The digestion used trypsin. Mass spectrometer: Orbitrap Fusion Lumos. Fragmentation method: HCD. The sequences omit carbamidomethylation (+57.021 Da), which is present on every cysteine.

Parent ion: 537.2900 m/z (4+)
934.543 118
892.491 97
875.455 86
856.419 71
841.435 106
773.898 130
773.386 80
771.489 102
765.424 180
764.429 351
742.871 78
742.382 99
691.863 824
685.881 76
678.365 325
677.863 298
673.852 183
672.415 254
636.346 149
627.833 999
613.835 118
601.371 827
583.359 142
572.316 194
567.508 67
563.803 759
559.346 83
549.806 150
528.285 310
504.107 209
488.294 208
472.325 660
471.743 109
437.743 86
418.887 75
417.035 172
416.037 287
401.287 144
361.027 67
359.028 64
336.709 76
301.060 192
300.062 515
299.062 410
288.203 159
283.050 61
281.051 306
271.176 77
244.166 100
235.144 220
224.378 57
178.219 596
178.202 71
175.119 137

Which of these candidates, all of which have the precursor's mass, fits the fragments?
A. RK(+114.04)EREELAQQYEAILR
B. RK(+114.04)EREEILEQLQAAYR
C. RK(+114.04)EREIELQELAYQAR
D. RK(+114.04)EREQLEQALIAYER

RK(+114.04)EREELAQQYEAILR, listed as A. The b and y ions that match come to 14 for A, 3 for B, 2 for C and 4 for D.

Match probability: 0.99
Fragment annotation:
y1	175.119
y2-NH3	271.176
y2	288.203
y3	401.287
b9 3+	418.887
y7-H2O 2+	437.743
b6 2+	471.743
y4	472.325
b3	528.285
b8 2+	563.803
y5-H2O	583.359
y5	601.371
b9 2+	627.833
b10 2+	691.863
y6	764.429
b11 2+	773.386
y7-NH3	875.455
y7	892.491
Probably mixed in: KLYCIYVAIGQKR (3+, m/z 537.97): y4 488.294, y6 672.415, b5 678.365, y7 771.489, y8 934.543